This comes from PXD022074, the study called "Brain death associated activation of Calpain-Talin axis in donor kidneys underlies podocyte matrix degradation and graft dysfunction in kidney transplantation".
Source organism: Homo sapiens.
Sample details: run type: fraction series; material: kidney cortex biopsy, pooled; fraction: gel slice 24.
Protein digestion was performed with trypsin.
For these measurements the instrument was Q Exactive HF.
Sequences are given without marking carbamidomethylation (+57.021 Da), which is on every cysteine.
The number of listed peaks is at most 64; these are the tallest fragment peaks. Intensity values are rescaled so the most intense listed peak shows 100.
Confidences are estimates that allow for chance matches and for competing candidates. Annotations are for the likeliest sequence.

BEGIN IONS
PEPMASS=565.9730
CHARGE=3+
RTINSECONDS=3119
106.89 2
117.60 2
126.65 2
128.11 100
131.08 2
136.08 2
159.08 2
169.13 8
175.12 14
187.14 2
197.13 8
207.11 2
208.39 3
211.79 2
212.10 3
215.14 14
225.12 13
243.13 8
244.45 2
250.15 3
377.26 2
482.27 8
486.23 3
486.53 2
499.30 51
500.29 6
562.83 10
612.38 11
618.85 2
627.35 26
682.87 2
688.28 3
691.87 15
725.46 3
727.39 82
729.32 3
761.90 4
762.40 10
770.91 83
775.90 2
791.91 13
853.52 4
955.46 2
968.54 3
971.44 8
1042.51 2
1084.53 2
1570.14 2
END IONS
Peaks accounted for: y1+ +R (175.12), y4+ +PNL (499.30), y4++ (250.15), y5+ +L (612.38), y6+ +L (725.46), y7+ +Q (853.52), y8+ +D (968.54), y9++ +R (562.83), y10++ +E (627.35), y11++ +E (691.87), y12++ +A (727.39), y13++ +S (770.91), b2+ +[Acetyl]-LS (243.13), b8+ (971.44), b8++ (486.23), b9+ +L (1084.53), y4-NH3+ (482.27), y10-NH3++ (618.85), y11-H2O++ (682.87), y13-H2O++ (761.90), y13-NH3++ (762.40), b2-H2O+ (225.12), a1+ (128.11), a2+ (215.14), int(SA-CO) (131.08), int(SA) (159.08), int(PN) (212.10)
Possible identities:
- [Acetyl]-LSAEERDQLLPNLR: fairly high, 85%
Mass error: +1.2 ppm
Intensity explained: 87%
Bonds covered: 11 of 13
Source protein: Pterin-4-alpha-carbinolamine dehydratase (PCBD1, P61457)
Location: 8-21
Neutral mass: 1694.897 Da
Residues the ladder does not order: P11-L13